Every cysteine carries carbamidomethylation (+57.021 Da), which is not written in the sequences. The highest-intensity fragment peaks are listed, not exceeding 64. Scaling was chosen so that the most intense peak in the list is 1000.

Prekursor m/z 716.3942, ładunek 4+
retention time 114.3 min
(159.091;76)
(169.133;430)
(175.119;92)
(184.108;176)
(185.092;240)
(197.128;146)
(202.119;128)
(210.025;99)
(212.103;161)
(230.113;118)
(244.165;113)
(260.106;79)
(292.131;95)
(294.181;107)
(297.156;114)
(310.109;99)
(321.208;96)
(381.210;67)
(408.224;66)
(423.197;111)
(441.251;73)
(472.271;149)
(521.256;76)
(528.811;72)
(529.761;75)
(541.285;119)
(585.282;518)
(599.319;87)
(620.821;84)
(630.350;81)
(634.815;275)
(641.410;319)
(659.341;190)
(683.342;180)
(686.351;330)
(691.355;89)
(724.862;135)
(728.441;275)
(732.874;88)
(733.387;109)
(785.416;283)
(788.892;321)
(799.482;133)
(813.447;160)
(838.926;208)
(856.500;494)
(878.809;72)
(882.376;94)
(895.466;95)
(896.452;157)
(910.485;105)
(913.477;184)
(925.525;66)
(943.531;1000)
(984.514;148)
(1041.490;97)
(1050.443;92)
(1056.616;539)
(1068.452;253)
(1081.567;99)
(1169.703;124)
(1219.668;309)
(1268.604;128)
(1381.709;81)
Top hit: QTPVPEEGREVLMQVILSGASPLQKR
Estimated confidence: uncertain, 45%
Runners-up: QTPVPEEGREVLMQVLLSGASPLQKR [uncertain, 45%]
Measured neutral mass: 2861.548 Da
Annotated peaks (best match):
(159.091;76) ?
(169.133;430) internal PV-CO
(175.119;92) y1
(184.108;176) ?
(185.092;240) internal SP
(197.128;146) internal PV
(202.119;128) a2
(210.025;99) ?
(212.103;161) b2-H2O
(230.113;118) b2
(244.165;113) ?
(260.106;79) internal MQ
(292.131;95) ?
(294.181;107) internal PVP
(297.156;114) ?
(310.109;99) ?
(321.208;96) y5^2
(381.210;67) ?
(408.224;66) b4-H2O
(423.197;111) ?
(441.251;73) ?
(472.271;149) y9^2
(521.256;76) ?
(528.811;72) y10^2
(529.761;75) ?
(541.285;119) ?
(585.282;518) ?
(599.319;87) ?
(620.821;84) ?
(630.350;81) ?
(634.815;275) ?
(641.410;319) y5
(659.341;190) b12-H2O^2
(683.342;180) ?
(686.351;330) ?
(691.355;89) ?
(724.862;135) b13-H2O^2
(728.441;275) y6
(732.874;88) ?
(733.387;109) ?
(785.416;283) ?
(788.892;321) b14-H2O^2
(799.482;133) y7
(813.447;160) ?
(838.926;208) b15-NH3^2
(856.500;494) y8
(878.809;72) ?
(882.376;94) ?
(895.466;95) b16-NH3^2
(896.452;157) ?
(910.485;105) ?
(913.477;184) ?
(925.525;66) y9-H2O
(943.531;1000) y9
(984.514;148) ?
(1041.490;97) ?
(1050.443;92) ?
(1056.616;539) y10
(1068.452;253) ?
(1081.567;99) ?
(1169.703;124) y11
(1219.668;309) ?
(1268.604;128) ?
(1381.709;81) ?

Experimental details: This sample is of Salmo salar origin. Protein cleavage by trypsin. The mass spectrometer used for acquisition was Q Exactive.